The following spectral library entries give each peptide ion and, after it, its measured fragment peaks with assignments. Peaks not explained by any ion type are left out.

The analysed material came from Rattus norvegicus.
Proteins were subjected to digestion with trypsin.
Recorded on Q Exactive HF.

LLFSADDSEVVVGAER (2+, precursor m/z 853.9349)
mz[199.180]=100 [a2];
mz[227.175]=92 [b2];
mz[1333.625]=84 [y13];
mz[1175.553]=74 [y11];
mz[120.081]=72 [imm. F];
mz[432.220]=67 [y4];
mz[945.499]=58 [y9];
mz[1480.694]=56 [y14];
mz[1246.592]=55 [y12];
mz[630.356]=50 [y6];
mz[1060.527]=47 [y10];
mz[531.289]=47 [y5];
mz[729.424]=41 [y7];
mz[175.119]=26 [y1];
mz[858.469]=26 [y8];
mz[235.107]=21 [internal-FS];
mz[207.113]=15 [internal-FS-CO];
mz[217.098]=13 [internal-FS-H2O];
mz[421.171]=12 [internal-FSAD];
mz[374.247]=10 [b3];
mz[233.164]=10 [internal-LF-CO];
mz[389.130]=10 [internal-SADD];
mz[261.159]=8 [internal-LF];
mz[1315.610]=8 [y13-H2O];
mz[159.076]=8 [internal-SA];
mz[304.162]=7 [y2]
Certainty: 99%

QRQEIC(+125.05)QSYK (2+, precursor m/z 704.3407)
mz[129.102]=100 [y1-H2O];
mz[147.112]=90 [y1];
mz[136.075]=73 [imm. Y];
mz[695.829]=72 [precursor-NH3++];
mz[310.174]=50 [y2];
mz[695.331]=45 [precursor-H2O++];
mz[130.086]=44 [y1-NH3];
mz[1098.500]=39 [b8];
mz[655.352]=37 [b5];
mz[397.204]=28 [y3];
mz[1080.476]=26 [b8-H2O];
mz[883.407]=19 [b6];
mz[542.263]=19 [b4];
mz[101.071]=18 [a1];
mz[1011.461]=17 [b7];
mz[268.136]=15 [b2-NH3];
mz[866.388]=14 [b6-NH3];
mz[357.118]=12 [internal-C(+125.05)Q]
Certainty: 99%

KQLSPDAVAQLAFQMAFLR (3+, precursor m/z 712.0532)
mz[983.510]=100 [y8];
mz[912.475]=97 [y7];
mz[740.394]=64 [b7];
mz[839.461]=49 [b8];
mz[637.348]=47 [y5];
mz[765.406]=46 [y6];
mz[1038.555]=43 [b10];
mz[1096.596]=38 [y9];
mz[175.118]=33 [y1];
mz[200.102]=29 [internal-AQ];
mz[506.307]=29 [y4];
mz[435.270]=26 [y3];
mz[910.497]=24 [b9];
mz[284.123]=20 [internal-PDA];
mz[455.751]=15 [b9++];
mz[1224.660]=15 [y10];
mz[288.202]=15 [y2];
mz[669.352]=15 [b6];
mz[276.135]=14 [internal-FQ];
mz[457.277]=13 [b4];
mz[173.128]=11 [internal-LS-CO];
mz[201.123]=10 [internal-LS];
mz[242.150]=10 [internal-QL];
mz[576.323]=9 [b11++]
Certainty: 99%

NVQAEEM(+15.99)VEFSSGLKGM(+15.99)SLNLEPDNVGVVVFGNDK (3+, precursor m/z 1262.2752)
mz[1359.688]=100 [y13];
mz[580.271]=43 [y5];
mz[934.498]=40 [y9];
mz[679.339]=35 [y6];
mz[342.176]=29 [b3];
mz[778.407]=29 [y7];
mz[433.203]=22 [y4];
mz[1147.605]=20 [y11];
mz[1489.732]=18 [y14 isotope];
mz[1488.730]=18 [y14];
mz[413.214]=16 [b4];
mz[1715.849]=10 [y16];
mz[426.199]=9 [internal-PDNV];
mz[1342.671]=9 [y13-NH3];
mz[917.397]=8 [b8];
mz[542.256]=8 [b5];
mz[818.329]=8 [b7];
mz[329.145]=8 [internal-QAE];
mz[327.128]=8 [internal-PDN];
mz[671.299]=8 [b6];
mz[1601.811]=8 [y15];
mz[1033.564]=8 [y10];
mz[1471.717]=7 [y14-H2O isotope];
mz[877.470]=7 [y8];
mz[1470.723]=7 [y14-H2O];
mz[525.227]=6 [b5-NH3]
Certainty: 99%

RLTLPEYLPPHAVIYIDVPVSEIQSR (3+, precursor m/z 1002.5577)
mz[915.487]=100 [y8];
mz[986.565]=97 [b8];
mz[694.886]=94 [b12++];
mz[744.421]=86 [b13++];
mz[1405.729]=62 [y12];
mz[659.368]=55 [b11++];
mz[800.963]=51 [b14++];
mz[1129.583]=51 [y10];
mz[1014.556]=44 [y9];
mz[1242.667]=39 [y11];
mz[1518.814]=36 [y13];
mz[996.550]=32 [b17++];
mz[958.572]=24 [a8];
mz[873.481]=22 [b7];
mz[882.494]=21 [b15++];
mz[1617.886]=19 [y14];
mz[1010.544]=18 [y18++];
mz[403.208]=14 [internal-PPHA];
mz[502.277]=13 [internal-PPHAV];
mz[1688.920]=13 [y15];
mz[710.422]=11 [b6];
mz[503.292]=8 [y4];
mz[615.364]=8 [internal-PPHAVI];
mz[330.167]=7 [internal-SEI];
mz[493.788]=7 [b8++];
mz[1083.615]=7 [b9];
mz[484.323]=7 [b4]
Certainty: 99%